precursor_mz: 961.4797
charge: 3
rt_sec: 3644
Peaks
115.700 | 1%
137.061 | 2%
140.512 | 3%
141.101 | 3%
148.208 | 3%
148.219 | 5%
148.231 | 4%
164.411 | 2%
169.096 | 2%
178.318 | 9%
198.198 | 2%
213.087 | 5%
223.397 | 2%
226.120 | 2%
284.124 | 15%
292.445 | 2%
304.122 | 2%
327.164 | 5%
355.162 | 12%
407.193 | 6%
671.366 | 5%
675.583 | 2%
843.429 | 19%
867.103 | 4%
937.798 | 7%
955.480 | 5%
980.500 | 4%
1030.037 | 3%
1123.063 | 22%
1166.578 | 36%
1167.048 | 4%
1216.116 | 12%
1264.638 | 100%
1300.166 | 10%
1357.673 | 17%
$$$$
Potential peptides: {"APDAPVSGEVQFEVDRNEPTTQVQIR": "90%"}
Molecular formula: C123H196N36O44 | Calculated monoisotopic mass: 2881.4206 Da | Matched intensity: 79% | Backbone bonds with an ion: 10 of 25 | Neutral mass: 2881.417 Da | Residues the ladder does not order: G8-E9, Q11-D15, R16-R26
Fragment matches: 141.101: a2; 169.096: b2; 213.087: int PD; 284.124: b3; 327.164: a4; 355.162: b4; 671.366: y11²⁺; 867.103: y23³⁺; 937.798: y25³⁺; 955.480: precursor-H2O³⁺; 980.500: y16²⁺; 1030.037: y17²⁺; 1123.063: y19²⁺; 1166.578: y20²⁺; 1216.116: y21²⁺; 1264.638: y22²⁺; 1300.166: y23²⁺; 1357.673: y24²⁺

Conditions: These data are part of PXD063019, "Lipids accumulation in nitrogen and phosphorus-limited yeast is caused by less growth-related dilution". Organisms in this study: Yarrowia lipolytica and Rhodotorula toruloides. The digest was prepared with trypsin. The fragments were produced by HCD.